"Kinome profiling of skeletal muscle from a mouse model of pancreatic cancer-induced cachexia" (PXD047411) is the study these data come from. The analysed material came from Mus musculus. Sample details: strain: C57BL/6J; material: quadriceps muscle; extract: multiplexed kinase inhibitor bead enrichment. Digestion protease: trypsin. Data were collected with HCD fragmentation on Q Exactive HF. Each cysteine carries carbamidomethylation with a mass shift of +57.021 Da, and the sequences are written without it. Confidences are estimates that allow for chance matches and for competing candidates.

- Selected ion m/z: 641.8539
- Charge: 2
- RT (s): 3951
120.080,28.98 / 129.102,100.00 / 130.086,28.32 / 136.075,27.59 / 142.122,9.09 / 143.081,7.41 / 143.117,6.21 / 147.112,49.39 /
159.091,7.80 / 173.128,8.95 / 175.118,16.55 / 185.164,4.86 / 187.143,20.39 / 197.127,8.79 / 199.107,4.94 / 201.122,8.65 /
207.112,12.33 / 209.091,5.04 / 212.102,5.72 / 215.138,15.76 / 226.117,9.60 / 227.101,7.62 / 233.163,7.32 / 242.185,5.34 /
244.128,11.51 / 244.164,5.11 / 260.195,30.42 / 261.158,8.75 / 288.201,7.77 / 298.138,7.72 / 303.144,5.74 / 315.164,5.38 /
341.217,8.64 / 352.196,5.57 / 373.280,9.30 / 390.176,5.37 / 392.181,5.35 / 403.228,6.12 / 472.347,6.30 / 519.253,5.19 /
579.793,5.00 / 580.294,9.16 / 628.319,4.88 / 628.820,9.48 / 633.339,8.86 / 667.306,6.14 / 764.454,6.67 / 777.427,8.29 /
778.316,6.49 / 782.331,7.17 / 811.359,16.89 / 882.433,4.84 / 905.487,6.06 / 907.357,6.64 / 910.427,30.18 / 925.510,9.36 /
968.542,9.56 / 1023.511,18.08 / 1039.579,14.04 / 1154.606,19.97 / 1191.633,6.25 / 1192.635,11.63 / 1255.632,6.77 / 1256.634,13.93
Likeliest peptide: KDAGFYEVILK
Certainty: high
Modifications: none
Elemental formula: C61H95N13O17
Theoretical neutral mass: 1281.6969 Da
Precursor mass error: -2.8 ppm
Intensity explained: 59%
Bond coverage: 8 of 10
Protein: Myomesin-1 (Myom1, Q62234)
Location: 1403-1413
Taxon: Mus musculus
Ions assigned:
mz,ion
147.112,y1
260.195,y2
373.280,y3
472.347,y4
764.454,y6
968.542,y8
1039.579,y9
1154.606,y10
244.128,b2
315.164,b3
519.253,b5
811.359,b7
910.427,b8
1023.511,b9
129.102,y1-H2O
130.086,y1-NH3
242.185,y2-H2O
226.117,b2-H2O
227.101,b2-NH3
298.138,b3-NH3
882.433,a8
633.339,precursor-NH3++
392.181,int. YEV
120.080,imm F
136.075,imm Y